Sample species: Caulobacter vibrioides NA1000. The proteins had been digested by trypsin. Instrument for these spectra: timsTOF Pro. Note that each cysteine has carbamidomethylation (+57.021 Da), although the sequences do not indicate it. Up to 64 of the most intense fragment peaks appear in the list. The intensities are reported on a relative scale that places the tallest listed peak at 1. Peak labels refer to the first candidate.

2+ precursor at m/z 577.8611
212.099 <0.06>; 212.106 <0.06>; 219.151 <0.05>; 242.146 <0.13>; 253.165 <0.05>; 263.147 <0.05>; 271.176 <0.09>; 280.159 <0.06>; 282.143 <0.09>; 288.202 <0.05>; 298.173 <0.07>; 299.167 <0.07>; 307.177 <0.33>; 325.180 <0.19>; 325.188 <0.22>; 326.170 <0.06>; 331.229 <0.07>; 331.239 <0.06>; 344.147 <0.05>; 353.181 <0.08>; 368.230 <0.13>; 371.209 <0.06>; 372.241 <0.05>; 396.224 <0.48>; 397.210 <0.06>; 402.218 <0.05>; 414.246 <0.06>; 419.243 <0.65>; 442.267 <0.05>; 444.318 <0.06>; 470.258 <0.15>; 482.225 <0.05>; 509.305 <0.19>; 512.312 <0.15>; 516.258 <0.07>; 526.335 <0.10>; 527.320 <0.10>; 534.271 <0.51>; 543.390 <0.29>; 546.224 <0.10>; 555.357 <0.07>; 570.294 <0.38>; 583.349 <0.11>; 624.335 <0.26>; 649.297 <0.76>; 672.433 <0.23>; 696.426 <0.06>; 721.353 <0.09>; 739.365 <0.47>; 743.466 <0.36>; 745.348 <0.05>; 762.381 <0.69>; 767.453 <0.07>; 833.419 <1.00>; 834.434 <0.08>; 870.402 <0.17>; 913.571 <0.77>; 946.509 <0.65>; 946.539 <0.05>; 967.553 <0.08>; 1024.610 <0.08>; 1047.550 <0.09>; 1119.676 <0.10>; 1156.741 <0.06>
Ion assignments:
m/z 331.239: y3
m/z 444.318: y4
m/z 543.390: y5
m/z 672.433: y6
m/z 743.466: y7
m/z 372.241: y7 2+
m/z 913.571: y9
m/z 242.146: b2
m/z 299.167: b3
m/z 1024.610: y10-NH3
m/z 512.312: y10-H2O 2+
m/z 282.143: b3-NH3
m/z 271.176: a3
What it could be:
#1 LQGLAEVIIAK | 99%
Chemical formula: C53H95N13O15 | Intensity explained: 20% | Protein match: Replicative DNA helicase (CCNA_01737, A0A0H3C7A8) | Protein positions: 458-468 | Observed mass: 1153.708 Da | Stretches of unproven order: L1-Q2, I9-K11